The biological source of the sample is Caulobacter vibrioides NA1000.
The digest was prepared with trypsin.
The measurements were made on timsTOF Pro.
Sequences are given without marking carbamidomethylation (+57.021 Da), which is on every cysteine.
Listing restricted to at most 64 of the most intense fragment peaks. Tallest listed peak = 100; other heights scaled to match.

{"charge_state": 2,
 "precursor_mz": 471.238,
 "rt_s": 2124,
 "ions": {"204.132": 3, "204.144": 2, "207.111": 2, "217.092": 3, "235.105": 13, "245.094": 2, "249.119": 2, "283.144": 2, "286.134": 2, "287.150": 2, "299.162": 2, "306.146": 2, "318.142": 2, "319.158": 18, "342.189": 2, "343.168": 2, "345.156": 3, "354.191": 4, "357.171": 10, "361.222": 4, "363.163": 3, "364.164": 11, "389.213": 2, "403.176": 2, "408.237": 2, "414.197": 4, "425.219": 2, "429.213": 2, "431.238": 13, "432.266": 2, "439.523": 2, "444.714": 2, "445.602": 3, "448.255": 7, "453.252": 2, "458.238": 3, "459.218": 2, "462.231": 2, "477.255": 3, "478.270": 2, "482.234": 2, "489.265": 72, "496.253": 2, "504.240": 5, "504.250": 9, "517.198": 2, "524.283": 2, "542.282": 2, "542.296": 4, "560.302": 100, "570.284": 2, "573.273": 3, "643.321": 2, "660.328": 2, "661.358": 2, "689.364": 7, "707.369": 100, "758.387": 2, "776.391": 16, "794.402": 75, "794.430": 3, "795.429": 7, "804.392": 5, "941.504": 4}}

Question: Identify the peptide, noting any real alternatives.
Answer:
1. FSFAGLDGK (prob. 0.99)

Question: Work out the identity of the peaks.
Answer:
- 707.37: y7
- 560.30: y6
- 794.40: y8
- 489.27: y5
- 319.16: y3
- 776.39: y8-18
- 235.11: b2
- 364.16: b3-18
- 689.36: y7-18
- 354.19: y7^2
- 542.30: y6-18
- 204.13: y2
- 363.16: internal SFAG
- 306.15: internal SFA
- 462.23: precursor-18^2
- 207.11: a2

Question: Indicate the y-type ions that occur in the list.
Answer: y2, y3, y5, y6, y7 and y8.

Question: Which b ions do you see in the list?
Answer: b2.

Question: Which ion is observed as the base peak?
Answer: m/z 707.369 is assigned as y7, that is, the last 7 residues (FAGLDGK), charge 1+.

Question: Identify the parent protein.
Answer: TonB-dependent outer membrane receptor (CCNA_01155, A0A0H3C8S1), residues 279 to 287.